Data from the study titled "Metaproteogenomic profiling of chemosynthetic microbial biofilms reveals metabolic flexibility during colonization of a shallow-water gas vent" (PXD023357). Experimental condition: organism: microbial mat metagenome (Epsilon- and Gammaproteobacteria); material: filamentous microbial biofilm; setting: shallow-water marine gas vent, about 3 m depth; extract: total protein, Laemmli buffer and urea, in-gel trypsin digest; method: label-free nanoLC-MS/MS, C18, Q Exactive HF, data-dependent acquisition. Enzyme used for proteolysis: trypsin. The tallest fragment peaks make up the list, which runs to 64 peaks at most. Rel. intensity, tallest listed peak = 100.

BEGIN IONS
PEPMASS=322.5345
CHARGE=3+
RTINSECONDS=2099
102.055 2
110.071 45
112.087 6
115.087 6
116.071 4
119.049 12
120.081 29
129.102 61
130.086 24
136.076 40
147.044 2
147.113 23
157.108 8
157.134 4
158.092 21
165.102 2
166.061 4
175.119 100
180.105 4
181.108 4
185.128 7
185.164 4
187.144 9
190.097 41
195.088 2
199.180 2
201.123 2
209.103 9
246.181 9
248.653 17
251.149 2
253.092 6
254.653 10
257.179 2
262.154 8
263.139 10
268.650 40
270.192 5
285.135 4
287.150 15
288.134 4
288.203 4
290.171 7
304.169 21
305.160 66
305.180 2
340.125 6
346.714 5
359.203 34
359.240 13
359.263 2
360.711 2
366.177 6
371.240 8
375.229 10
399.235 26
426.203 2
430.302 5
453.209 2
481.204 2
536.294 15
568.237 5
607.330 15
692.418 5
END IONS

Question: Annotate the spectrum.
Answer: 102.055 -> imm(E), 110.071 -> imm(H), 112.087 -> imm(R-NH3), 129.102 -> y1-H2O, 130.086 -> y1-NH3, 147.113 -> y1, 246.181 -> y2, 268.650 -> b4²⁺, 270.192 -> b2, 304.169 -> b5²⁺, 359.263 -> y3, 360.711 -> b6²⁺, 371.240 -> a3, 399.235 -> b3, 430.302 -> y4, 536.294 -> b4, 607.330 -> b5

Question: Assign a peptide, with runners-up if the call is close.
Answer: RLEHALVK
P(correct): 99%

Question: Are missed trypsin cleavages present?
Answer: It contains 1, located after R1.